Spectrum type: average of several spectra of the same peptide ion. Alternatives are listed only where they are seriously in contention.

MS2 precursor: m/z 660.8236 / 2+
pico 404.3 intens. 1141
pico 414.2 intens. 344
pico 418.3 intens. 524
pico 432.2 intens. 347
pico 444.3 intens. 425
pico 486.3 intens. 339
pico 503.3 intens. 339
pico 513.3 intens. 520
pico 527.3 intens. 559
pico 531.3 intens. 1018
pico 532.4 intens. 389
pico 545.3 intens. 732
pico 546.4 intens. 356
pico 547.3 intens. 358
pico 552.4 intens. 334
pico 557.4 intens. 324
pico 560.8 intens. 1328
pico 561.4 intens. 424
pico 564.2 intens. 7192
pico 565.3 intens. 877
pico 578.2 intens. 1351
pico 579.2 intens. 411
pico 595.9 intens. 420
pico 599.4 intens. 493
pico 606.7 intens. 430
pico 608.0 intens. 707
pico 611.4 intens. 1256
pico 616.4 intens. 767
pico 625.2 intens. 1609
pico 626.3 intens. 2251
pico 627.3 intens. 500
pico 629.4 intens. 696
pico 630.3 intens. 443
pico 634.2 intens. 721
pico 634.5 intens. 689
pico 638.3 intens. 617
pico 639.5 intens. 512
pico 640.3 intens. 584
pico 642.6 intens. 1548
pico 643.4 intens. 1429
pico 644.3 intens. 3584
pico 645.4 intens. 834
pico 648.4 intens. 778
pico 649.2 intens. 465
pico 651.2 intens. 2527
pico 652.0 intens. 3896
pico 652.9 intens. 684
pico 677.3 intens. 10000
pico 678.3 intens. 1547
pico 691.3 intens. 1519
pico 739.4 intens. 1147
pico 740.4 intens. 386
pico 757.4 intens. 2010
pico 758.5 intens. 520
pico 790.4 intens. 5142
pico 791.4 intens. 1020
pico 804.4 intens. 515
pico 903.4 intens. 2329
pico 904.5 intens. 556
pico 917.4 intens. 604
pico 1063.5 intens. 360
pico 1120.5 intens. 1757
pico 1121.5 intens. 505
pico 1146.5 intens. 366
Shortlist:
#1 VTGC[Carbamidomethyl]LIIC[Carbamidomethyl]NDR [99%]
Mods: carbamidomethylation on C4 and carbamidomethylation on C8
Elemental formula: C53H93N17O18S2
Bonds covered: 9 of 10
Organism: Schizosaccharomyces pombe
Order not fixed by the main ion series: N9-D10
Peak labels: y3 (404.3), b4 (418.3), b5-H2O (513.3), b5 (531.3), y9++ (560.8), y4 (564.2), y4 M+1 (565.3), y10++ (611.4), b6-H2O (626.3), b6-H2O M+1 (627.3), b6 (644.3), b6 M+1 (645.4), parent-H2O++ (652.0), y5 (677.3), y5 M+1 (678.3), b7-H2O (739.4), b7-H2O M+1 (740.4), b7 (757.4), b7 M+1 (758.5), y6 (790.4), y6 M+1 (791.4), y7 (903.4), y7 M+1 (904.5), b8 (917.4), y8 (1063.5), y9 (1120.5), y9 M+1 (1121.5), b10 (1146.5)

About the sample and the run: The sample derives from Schizosaccharomyces pombe. Precursor fragmentation: CID. Fragments were measured at unit resolution, so match them within 0.5 m/z.